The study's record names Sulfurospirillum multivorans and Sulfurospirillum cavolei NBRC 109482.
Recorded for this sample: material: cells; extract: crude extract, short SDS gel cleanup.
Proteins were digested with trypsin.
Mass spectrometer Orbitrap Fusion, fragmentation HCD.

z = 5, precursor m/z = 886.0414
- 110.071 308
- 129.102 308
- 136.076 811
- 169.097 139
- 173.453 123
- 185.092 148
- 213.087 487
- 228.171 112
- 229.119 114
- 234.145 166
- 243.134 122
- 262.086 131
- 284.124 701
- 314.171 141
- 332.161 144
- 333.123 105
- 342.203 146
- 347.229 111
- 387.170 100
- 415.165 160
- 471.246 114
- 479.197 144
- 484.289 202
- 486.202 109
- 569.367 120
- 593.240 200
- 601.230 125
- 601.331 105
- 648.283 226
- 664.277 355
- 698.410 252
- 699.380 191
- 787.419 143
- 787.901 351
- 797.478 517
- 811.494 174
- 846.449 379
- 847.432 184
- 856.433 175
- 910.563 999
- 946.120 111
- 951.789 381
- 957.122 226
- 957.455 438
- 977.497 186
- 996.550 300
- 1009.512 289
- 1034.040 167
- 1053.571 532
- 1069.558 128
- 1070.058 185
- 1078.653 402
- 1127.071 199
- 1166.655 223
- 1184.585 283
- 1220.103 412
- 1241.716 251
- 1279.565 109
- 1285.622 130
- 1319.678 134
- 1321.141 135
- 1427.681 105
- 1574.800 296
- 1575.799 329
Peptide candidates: {"VKVELEVLPAYM[Oxidation]NAPDAMADDAIEIHPGTPNVYFTNHISK": "99%"}
Formula: C198H305N49O62S2
Explained intensity: 82%
Bond coverage: 25 of 39
From protein: Aldehyde oxidoreductase (SMUL_2101, A0AA86AMD8)
Species: Sulfurospirillum multivorans
Order not fixed by the main ion series: V1-K2, V3-L5, P9-A10, M12-A14, P15-D16, E24-I25, P27-T29, P30-V32, T35-N36, S39-K40
Peak assignments:
- 110.071 308 imm. H
- 129.102 308 y(1)-H2O
- 136.076 811 imm. Y
- 169.097 139 int PA
- 173.453 123 ?
- 185.092 148 int PD-CO
- 213.087 487 int PD
- 228.171 112 b(2)
- 229.119 114 int VE
- 234.145 166 y(2)
- 243.134 122 int EL
- 262.086 131 int M[Oxidation]N
- 284.124 701 int APD
- 314.171 141 int AIE
- 332.161 144 int PAY
- 333.123 105 int M[Oxidation]NA
- 342.203 146 int VEL
- 347.229 111 y(3)
- 387.170 100 ?
- 415.165 160 int PDAM
- 471.246 114 int VELE
- 479.197 144 int PAYM[Oxidation]
- 484.289 202 y(4)
- 486.202 109 int PDAMA
- 569.367 120 b(5)
- 593.240 200 int PAYM[Oxidation]N
- 601.230 125 int PDAMAD
- 601.331 105 ?
- 648.283 226 ?
- 664.277 355 int PAYM[Oxidation]NA
- 698.410 252 b(6)
- 699.380 191 y(6)
- 787.419 143 b(14)²⁺
- 787.901 351 y(14)²⁺
- 797.478 517 b(7)
- 811.494 174 ?
- 846.449 379 y(7)
- 847.432 184 y(15)-H2O²⁺
- 856.433 175 y(15)²⁺
- 910.563 999 b(8)
- 946.120 111 ?
- 951.789 381 y(26)³⁺
- 957.122 226 ?
- 957.455 438 ?
- 977.497 186 y(17)²⁺
- 996.550 300 ?
- 1009.512 289 y(8)
- 1034.040 167 y(18)²⁺
- 1053.571 532 ?
- 1069.558 128 y(19)²⁺
- 1070.058 185 y(19)²⁺ M+1
- 1078.653 402 b(10)
- 1127.071 199 y(20)²⁺
- 1166.655 223 ?
- 1184.585 283 y(21)²⁺
- 1220.103 412 y(22)²⁺
- 1241.716 251 b(11)
- 1279.565 109 ?
- 1285.622 130 y(23)²⁺
- 1319.678 134 y(11)
- 1321.141 135 y(24)²⁺
- 1427.681 105 ?
- 1574.800 296 y(14)
- 1575.799 329 y(14) M+1
Likely also present: TIFNMLGPLANPAGTQK (2+, m/z 886.97): y(6) 601.331, y(10) 996.550, y(11) 1053.571, y(12) 1166.655